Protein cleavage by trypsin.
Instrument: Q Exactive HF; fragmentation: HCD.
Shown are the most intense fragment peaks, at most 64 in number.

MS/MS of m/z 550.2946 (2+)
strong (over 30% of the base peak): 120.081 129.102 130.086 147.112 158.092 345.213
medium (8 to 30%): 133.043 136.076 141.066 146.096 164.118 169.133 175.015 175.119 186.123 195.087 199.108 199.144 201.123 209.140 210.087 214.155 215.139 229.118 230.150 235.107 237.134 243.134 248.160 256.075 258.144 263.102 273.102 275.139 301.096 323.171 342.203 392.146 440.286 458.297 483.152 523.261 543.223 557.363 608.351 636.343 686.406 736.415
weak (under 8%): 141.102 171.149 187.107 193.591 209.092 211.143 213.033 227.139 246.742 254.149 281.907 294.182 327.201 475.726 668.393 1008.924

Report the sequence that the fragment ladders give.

Precursor at m/z 550.2946 and 2+, hence neutral mass 1098.575 Da.

In the y series, reading runs from the C-terminus and begins at water plus a proton (19.018):
y1 147.112: +128.094 = K
y2 248.160: +101.048 = T
y3 345.213: +97.053 = P
y4 458.297: +113.084 = L/I
y5 557.363: +99.066 = V
y6 686.406: +129.043 = E
Mass difference, last y ion to MH+: 413.18 = a stretch of undetermined residues

Series: b; read from: N-terminus; start: a proton (1.007):
b1 141.066: +140.059 = N with the terminal +26.02
b2 301.096: +160.030 = C(+57.02)
b4 543.223: +242.127 = a gap that could be E + L/I, or K + N

From b 301.096, y 686.406 and the neutral mass: 113.09 = L/I

With a calculated mass of 1098.574 Da, [Delta:H(2)C(2)]-NC[Carbamidomethyl]LEVLPTK is the matched peptide. Caveat: nothing in these steps tells L from I.

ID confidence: good
What each peak is: 129.102 is y_1-H2O | 130.086 is y_1-NH3 | 133.043 is Imm-C(cam) | 141.066 is b_1 | 147.112 is y_1 | 230.150 is y_2-H2O | 248.160 is y_2 | 273.102 is a_2 | 301.096 is b_2 | 327.201 is y_3-H2O | 342.203 is int(LEV) | 345.213 is y_3 | 440.286 is y_4-H2O | 458.297 is y_4 | 543.223 is b_4 | 557.363 is y_5 | 668.393 is y_6-H2O | 686.406 is y_6